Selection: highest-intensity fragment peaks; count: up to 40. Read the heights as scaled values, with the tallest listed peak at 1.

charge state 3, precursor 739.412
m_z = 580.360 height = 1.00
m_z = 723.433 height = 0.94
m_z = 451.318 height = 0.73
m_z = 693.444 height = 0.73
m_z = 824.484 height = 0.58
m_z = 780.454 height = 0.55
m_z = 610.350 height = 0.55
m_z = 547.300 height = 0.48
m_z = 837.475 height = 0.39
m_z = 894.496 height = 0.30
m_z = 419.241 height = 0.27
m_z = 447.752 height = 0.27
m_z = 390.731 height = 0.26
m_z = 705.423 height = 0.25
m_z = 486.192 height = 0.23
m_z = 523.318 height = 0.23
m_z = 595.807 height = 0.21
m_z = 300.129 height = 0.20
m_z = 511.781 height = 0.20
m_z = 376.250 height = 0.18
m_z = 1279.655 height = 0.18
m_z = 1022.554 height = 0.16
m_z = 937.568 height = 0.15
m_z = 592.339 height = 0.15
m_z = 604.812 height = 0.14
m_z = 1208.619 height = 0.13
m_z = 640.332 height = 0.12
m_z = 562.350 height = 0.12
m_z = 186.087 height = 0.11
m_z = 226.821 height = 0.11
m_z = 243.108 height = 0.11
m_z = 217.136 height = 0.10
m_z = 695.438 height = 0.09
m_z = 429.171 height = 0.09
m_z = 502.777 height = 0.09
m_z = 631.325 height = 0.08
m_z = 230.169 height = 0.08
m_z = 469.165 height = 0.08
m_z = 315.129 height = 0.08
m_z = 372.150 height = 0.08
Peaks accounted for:
186.087  int GQ
243.108  int GGQ
300.129  int GGGQ
315.129  int QAD
372.150  int GQAD
376.250  b1
451.318  y1
523.318  b2
562.350  y2-H2O
580.360  y2
592.339  b3-H2O
610.350  b3
693.444  y3
695.438  a4
705.423  b4-H2O
723.433  b4
780.454  b5
824.484  y4
837.475  b6
894.496  b7
937.568  y5
1022.554  b8
1208.619  b10
1279.655  b11
Suggested sequence: (tmtpro)-AFSIGGGQADALMLEK(tmtpro)
Match confidence: firm, 99%
Modified residues: a TMTpro tag on the N-terminus and a TMTpro tag on K16
Molecular formula: C86[13C]14H164N20[15N]4O29S
Calculated monoisotopic mass: 2215.2168 Da
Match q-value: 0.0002
Observed mass: 2215.214 Da

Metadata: Proteins were proteolysed with trypsin. The peptides were measured on Orbitrap Fusion Lumos.